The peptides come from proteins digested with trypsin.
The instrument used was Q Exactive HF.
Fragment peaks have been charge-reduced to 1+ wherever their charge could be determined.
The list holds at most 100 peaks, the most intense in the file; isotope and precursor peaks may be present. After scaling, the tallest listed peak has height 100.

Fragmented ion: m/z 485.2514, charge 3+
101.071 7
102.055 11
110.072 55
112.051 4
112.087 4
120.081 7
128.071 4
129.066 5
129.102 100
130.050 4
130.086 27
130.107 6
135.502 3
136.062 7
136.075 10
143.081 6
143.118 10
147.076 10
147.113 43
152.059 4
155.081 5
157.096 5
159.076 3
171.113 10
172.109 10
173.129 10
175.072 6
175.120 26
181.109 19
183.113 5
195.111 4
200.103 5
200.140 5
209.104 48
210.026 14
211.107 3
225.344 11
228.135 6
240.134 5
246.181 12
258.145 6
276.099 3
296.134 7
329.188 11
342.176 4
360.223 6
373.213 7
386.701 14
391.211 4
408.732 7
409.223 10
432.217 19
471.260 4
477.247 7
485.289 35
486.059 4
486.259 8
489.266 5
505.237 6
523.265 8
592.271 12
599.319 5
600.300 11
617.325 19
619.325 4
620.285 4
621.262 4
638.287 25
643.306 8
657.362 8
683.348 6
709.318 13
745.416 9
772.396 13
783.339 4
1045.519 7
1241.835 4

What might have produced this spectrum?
{"HASINDAKQENVK": "99%"}

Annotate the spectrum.
101.071 -> imm Q; 102.055 -> imm E; 110.072 -> imm H; 129.102 -> y1-H2O; 130.086 -> y1-NH3; 130.107 -> y1-H2O+i; 147.113 -> y1; 159.076 -> internal AS; 181.109 -> a2; 200.140 -> internal AK; 209.104 -> b2; 228.135 -> internal IN; 246.181 -> y2; 296.134 -> b3; 360.223 -> y3; 373.213 -> y6^2; 391.211 -> b4-H2O; 408.732 -> y7^2; 409.223 -> b4; 471.260 -> y4-H2O; 489.266 -> y4; 523.265 -> b5; 599.319 -> y5-H2O; 600.300 -> y5-NH3; 617.325 -> y5; 620.285 -> b6-H2O; 621.262 -> b6-NH3; 638.287 -> b6; 709.318 -> b7; 745.416 -> y6; 1045.519 -> y9

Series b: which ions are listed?
b2, b3, b4, b5, b6 and b7.

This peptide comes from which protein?
Superkiller protein 3 (SKI3, P17883, Saccharomyces cerevisiae), residues 598 to 610.

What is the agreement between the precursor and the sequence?
Expected m/z 485.2513; deviation +0.2 ppm.

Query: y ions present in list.
y1, y2, y3, y4, y5, y6, y7 and y9.